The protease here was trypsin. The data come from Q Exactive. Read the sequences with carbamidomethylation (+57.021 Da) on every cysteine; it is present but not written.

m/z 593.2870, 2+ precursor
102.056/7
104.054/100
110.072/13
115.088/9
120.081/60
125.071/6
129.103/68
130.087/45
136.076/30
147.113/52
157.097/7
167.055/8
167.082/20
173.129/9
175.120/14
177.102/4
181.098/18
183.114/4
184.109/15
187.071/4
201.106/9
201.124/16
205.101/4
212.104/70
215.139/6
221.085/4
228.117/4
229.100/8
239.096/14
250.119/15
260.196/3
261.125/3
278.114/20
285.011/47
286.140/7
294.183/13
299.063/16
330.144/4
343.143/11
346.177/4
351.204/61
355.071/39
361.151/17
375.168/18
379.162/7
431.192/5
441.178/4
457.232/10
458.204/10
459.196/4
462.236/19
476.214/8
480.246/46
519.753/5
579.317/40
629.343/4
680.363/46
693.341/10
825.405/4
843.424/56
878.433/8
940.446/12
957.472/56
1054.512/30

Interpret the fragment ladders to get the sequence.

Precursor at m/z 593.2870 and 2+, hence neutral mass 1184.559 Da.

y series | from C-terminus | start H2O + H+ (19.018):
y1 147.113: +128.095 = K
y2 294.183: +147.070 = F
y3 351.204: +57.021 = G
y4 480.246: +129.042 = E
y5 579.317: +99.071 = V
y6 680.363: +101.046 = T
y7 843.424: +163.061 = Y
y8 957.472: +114.048 = N
y9 1054.512: +97.040 = P
Delta mass, final y ion to intact peptide (MH+): 131.05 = M

In the b series, reading runs from the N-terminus and begins at a proton (1.007):
b2 229.100: +228.093 = a gap (could be D + L/I, or E + V, or M + P, or N + N, in either order)
b3 343.143: +114.043 = N

Match: MPNYTVEGFK, calculated mass 1184.554 Da.

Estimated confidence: almost certain
Fragment matches: 102.06 Imm-E, 104.05 Imm-M, 120.08 Imm-F, 129.10 y1-H2O, 130.09 y1-NH3, 136.08 Imm-Y, 147.11 y1, 173.13 int(TV-CO), 183.11 int(TV-H2O), 184.11 int(PN-CO), 187.07 int(EG), 201.11 a2, 201.12 int(TV), 212.10 int(PN), 229.10 b2, 250.12 int(NY-CO), 278.11 int(NY), 286.14 int(VEG), 294.18 y2, 343.14 b3, 351.20 y3, 361.15 int(NYT-H2O), 375.17 int(PNY), 379.16 int(NYT), 462.24 y4-H2O, 476.21 int(PNYT), 480.25 y4, 579.32 y5, 680.36 y6, 825.41 y7-H2O, 843.42 y7, 940.45 y8-NH3, 957.47 y8, 1054.51 y9